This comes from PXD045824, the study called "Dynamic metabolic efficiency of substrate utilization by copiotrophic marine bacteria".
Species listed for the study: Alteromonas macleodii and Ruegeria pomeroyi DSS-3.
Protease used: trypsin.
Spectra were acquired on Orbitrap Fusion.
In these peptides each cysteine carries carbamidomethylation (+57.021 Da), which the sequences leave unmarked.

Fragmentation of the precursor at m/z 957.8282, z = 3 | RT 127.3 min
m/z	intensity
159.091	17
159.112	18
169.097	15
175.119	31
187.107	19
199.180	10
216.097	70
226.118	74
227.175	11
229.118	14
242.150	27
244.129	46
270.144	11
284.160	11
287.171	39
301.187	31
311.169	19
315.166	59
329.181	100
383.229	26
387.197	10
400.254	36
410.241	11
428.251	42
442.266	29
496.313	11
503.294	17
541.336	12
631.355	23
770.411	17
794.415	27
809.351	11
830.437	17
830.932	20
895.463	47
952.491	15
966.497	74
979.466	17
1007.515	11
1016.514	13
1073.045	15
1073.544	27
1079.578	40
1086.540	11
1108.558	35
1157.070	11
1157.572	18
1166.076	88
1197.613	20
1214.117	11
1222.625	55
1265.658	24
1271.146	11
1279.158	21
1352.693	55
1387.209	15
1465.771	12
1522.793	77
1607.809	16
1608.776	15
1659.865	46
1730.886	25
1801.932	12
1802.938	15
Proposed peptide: VSGALIDANQTAAHGLSWLATYQQSLR (low); alternatively VSGALLDANQTAAHGLSWLATYQQSLR (low)
Fragment annotation (first sequence): {"159.09": "imm(W)", "159.11": "a2", "169.10": "b2-H2O", "175.12": "y1", "187.11": "b2", "199.18": "internal-LI-CO", "216.10": "internal-QS", "226.12": "b3-H2O", "227.18": "internal-LI", "229.12": "internal-ID", "242.15": "internal-GAL", "244.13": "b3", "287.17": "a4", "311.17": "internal-QSL-H2O", "315.17": "b4", "329.18": "internal-QSL", "400.25": "a5", "410.24": "b5-H2O", "428.25": "b5", "503.29": "y4", "541.34": "b6", "631.36": "y5", "794.42": "y6", "830.44": "y14++", "830.93": "y14++ isotope", "895.46": "y7", "966.50": "y8", "1007.52": "y18-NH3++", "1073.05": "y19++", "1073.54": "y19++ isotope", "1079.58": "y9", "1108.56": "y20++", "1157.07": "y21-H2O++", "1157.57": "y21-NH3++", "1166.08": "y21++", "1214.12": "y22-NH3++", "1222.63": "y22++", "1265.66": "y10", "1279.16": "y23++", "1352.69": "y11", "1465.77": "y12", "1522.79": "y13", "1659.87": "y14", "1730.89": "y15", "1801.93": "y16", "1802.94": "y16 isotope"}